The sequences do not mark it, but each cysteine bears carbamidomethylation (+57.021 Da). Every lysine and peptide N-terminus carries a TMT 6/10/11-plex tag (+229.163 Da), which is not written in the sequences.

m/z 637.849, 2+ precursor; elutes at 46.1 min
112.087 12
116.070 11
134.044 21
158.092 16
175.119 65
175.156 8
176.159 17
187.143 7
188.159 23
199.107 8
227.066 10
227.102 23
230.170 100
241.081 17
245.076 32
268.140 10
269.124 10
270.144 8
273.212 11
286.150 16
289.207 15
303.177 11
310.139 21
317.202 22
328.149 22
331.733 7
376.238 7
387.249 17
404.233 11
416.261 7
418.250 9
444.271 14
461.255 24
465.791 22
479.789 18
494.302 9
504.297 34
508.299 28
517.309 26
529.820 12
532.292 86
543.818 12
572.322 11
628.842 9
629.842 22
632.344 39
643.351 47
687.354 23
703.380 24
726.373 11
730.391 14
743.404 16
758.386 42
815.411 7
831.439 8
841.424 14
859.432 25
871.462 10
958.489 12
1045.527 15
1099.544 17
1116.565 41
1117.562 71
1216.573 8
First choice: SSGAPETLQR - 0.99
Chemical formula: C50[13C]4H92N15[15N]O19 | Share of listed intensity explained: 49% | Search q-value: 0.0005 | Source protein: Threonine--tRNA ligase, mitochondrial (TARS2, Q9BW92) | Organism: Homo sapiens | Precursor neutral mass: 1273.683 Da | Stretches of unproven order: P5-E6
Peak labels:
- imm(R-NH3), 112.087
- y1-NH3+, 158.092
- y1+, 175.119
- whole tag, 230.170
- y2-NH3+, 286.150
- a1+, 289.207
- y2+, 303.177
- internal PET-H2O, 310.139
- b1+, 317.202
- internal PET, 328.149
- a2+, 376.238
- b2+, 404.233
- y3+, 416.261
- b3+, 461.255
- a4+, 504.297
- y4+, 517.309
- b4+, 532.292
- precursor-H2O++, 628.842
- y6-NH3+, 726.373
- a6+, 730.391
- y6+, 743.404
- b6+, 758.386
- a7+, 831.439
- b7-H2O+, 841.424
- b7+, 859.432
- y8+, 871.462
- y9+, 958.489

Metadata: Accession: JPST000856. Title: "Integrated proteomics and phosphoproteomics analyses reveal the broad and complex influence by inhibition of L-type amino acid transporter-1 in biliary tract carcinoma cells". Origin (species): Homo sapiens. Conditions of this sample: strain: KKU-213; material: biliary tract cancer cells; extract: whole proteome. The proteins underwent trypsin digestion. Instrument | Q Exactive.